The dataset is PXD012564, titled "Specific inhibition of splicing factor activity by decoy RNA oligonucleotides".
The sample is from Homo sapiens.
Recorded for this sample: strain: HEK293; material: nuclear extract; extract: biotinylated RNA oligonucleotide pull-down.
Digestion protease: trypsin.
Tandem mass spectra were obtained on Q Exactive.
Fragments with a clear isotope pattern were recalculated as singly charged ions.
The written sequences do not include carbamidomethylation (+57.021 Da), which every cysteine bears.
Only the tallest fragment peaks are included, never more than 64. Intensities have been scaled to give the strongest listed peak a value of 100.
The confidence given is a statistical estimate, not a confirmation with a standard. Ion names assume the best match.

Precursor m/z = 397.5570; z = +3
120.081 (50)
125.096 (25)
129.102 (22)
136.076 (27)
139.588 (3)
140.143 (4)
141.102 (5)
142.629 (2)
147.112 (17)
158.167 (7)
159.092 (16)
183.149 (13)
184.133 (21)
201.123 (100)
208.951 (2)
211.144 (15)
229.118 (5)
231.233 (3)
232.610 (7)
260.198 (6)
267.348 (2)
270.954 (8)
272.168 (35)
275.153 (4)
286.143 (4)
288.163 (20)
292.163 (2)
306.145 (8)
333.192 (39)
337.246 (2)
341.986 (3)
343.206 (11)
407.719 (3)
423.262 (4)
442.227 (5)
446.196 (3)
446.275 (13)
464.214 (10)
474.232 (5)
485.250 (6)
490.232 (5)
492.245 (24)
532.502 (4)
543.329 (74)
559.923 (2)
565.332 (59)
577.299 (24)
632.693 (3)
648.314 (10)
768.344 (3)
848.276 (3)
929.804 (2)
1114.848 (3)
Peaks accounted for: 543.329 [y4], 333.192 [y2], 272.168 [y4^2], 136.076 [imm. Y], 577.299 [b5], 129.102 [y1-H2O], 147.112 [y1], 159.092 [imm. W], 446.275 [y3], 464.214 [b4], 232.610 [b4^2], 292.163 [b2]
Assignment: YKGDLAPLWK (0.99)
Calculated mass: 1189.6495 Da
Precursor error: -0.3 ppm
Explained intensity: 38%
Bonds covered: 7 of 9
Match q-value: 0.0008
Protein match: Regulator of nonsense transcripts 1 (UPF1, Q92900)
Residues: 377-386
Species: Homo sapiens